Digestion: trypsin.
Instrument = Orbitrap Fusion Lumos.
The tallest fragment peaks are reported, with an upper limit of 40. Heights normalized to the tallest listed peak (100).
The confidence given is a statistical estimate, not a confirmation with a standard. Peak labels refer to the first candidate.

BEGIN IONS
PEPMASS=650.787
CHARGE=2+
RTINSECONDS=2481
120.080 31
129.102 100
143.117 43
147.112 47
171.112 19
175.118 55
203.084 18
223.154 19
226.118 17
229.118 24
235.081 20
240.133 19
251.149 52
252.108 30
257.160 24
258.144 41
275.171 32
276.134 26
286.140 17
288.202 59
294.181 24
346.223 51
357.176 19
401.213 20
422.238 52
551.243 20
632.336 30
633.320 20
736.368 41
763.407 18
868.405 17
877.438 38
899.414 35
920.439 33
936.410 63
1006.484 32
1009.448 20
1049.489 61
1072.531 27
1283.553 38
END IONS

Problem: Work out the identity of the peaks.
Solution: {"120.080": "imm F", "129.102": "y1-H2O", "147.112": "y1", "257.160": "y2-H2O", "258.144": "y2-NH3", "275.171": "y2", "357.176": "internal ENI", "422.238": "y3", "763.407": "y6", "1006.484": "y8"}

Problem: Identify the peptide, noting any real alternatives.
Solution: {"M[+15.9949]M[+15.9949]ENINNFQK": "99%"}

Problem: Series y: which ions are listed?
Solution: y1, y2, y3, y6 and y8.

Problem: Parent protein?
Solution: Calponin (g.21013, A0A1B6GRM7, Cuerna arida), residues 73 to 82 (shared; other genes: 1).